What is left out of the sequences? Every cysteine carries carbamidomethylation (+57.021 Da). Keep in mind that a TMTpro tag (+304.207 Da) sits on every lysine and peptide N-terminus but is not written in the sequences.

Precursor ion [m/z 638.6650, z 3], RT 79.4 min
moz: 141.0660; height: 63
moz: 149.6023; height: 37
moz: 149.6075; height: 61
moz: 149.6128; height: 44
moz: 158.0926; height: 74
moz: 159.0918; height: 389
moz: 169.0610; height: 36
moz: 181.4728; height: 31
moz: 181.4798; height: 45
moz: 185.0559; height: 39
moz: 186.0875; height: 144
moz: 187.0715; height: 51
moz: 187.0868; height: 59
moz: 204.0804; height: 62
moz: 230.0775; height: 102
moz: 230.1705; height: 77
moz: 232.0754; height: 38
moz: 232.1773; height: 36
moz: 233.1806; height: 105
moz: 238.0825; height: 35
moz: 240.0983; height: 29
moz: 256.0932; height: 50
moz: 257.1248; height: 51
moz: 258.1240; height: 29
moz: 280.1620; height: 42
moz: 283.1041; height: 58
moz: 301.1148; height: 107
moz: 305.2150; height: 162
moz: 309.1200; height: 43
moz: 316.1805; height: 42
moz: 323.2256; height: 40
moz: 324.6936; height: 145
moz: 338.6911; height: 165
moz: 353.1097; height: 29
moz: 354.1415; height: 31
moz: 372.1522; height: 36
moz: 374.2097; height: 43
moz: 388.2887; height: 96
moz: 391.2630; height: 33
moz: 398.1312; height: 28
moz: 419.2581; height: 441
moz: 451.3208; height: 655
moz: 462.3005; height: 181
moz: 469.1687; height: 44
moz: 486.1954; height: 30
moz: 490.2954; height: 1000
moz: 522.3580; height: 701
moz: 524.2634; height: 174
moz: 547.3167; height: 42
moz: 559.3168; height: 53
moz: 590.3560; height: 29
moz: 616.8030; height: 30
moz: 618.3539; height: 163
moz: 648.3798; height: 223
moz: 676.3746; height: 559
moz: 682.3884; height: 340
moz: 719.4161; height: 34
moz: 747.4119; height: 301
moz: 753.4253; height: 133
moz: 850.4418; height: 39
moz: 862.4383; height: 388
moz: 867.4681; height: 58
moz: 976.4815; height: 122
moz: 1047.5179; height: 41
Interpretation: NAWADNANACAK, 99%
Chemical formula: C69[13C]14H130N20[15N]4O25S
Monoisotopic mass: 1912.9711 Da
Precursor mass error: +1.1 ppm
Bonds covered: 11 of 11
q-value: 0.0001
Order not fixed by the main ion series: none
Peaks accounted for: internal-NA-CO = 158.0926, immonium W = 159.0918, internal-NA = 186.0875, internal-AD = 187.0715, internal-AC-CO = 204.0804, internal-DN = 230.0775, internal-AC = 232.0754, internal-ANA = 257.1248, internal-AW = 258.1240, internal-ADN = 301.1148, cleaved tag = 305.2150, internal-ADNA = 372.1522, a1 = 391.2630, b1 = 419.2581, y1 = 451.3208, a2 = 462.3005, b2 = 490.2954, y2 = 522.3580, a3 = 648.3798, b3 = 676.3746, y3 = 682.3884, a4 = 719.4161, b4 = 747.4119, y4 = 753.4253, y5-NH3 = 850.4418, b5 = 862.4383, y5 = 867.4681, b6 = 976.4815, b7 = 1047.5179

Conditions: The study's record names Homo sapiens and Mus musculus. Sample conditions: run type: fraction series; material: hippocampus; tmt channels: wild type and Crbn knockout mice (4 each); fraction: 7. Digest: trypsin. Mass spectrometer: Orbitrap Eclipse. Fragmentation method: HCD.